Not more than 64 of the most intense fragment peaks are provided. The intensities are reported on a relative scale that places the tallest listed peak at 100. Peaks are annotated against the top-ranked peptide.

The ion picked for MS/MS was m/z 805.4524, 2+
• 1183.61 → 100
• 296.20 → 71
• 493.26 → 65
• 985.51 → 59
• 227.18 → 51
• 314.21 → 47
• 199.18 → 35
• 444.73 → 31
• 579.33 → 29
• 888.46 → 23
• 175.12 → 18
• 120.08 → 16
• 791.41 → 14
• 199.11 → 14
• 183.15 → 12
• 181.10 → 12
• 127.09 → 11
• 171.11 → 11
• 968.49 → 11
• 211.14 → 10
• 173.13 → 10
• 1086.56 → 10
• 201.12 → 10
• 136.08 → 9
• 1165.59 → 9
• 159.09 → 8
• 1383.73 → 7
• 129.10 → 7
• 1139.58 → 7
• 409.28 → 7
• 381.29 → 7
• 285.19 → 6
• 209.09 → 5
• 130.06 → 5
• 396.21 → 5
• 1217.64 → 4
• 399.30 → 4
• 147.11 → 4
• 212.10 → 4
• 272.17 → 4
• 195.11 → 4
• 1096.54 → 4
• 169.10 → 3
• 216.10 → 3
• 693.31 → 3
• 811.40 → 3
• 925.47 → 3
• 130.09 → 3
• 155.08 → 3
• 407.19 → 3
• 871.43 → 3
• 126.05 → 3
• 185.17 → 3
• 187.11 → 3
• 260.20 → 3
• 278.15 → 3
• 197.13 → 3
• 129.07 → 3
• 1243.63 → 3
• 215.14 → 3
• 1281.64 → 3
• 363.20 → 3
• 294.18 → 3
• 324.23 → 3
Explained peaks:
y1 +R	175.12
y4 +QLY	579.33
y6 +PD	791.41
y7 +P	888.46
y7++	444.73
y8 +P	985.51
y8++	493.26
y9 +T	1086.56
y10 +P	1183.61
y12 +SL	1383.73
b2 +LL	227.18
b3 +S	314.21
y7-NH3	871.43
y8-NH3	968.49
y10-H2O	1165.59
b3-H2O	296.20
b4-H2O	409.28
a2	199.18
int PT-CO	171.11
int LS-CO	173.13
int PT-H2O	181.10
int LP-CO	183.15
int PP	195.11
int PT	199.11
int LS	201.12
int LP	211.14
int PPPD	407.19
immonium Y	136.08
Assignment: LLSLPTPPPDQLYR [0.99]
Molecular formula: C75H120N18O21; Error: +1.7 ppm; Explained intensity: 81%; Protein: Exportin-7/Ran-binding protein 17 TPR repeats domain-containing protein (PTSG_09205, F2UN08); Organism: Salpingoeca rosetta; Order not shown by the fragments: P9-D10, Q11-Y13

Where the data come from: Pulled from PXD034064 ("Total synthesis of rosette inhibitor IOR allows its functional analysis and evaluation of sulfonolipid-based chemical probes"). Peptides were generated by digestion with trypsin.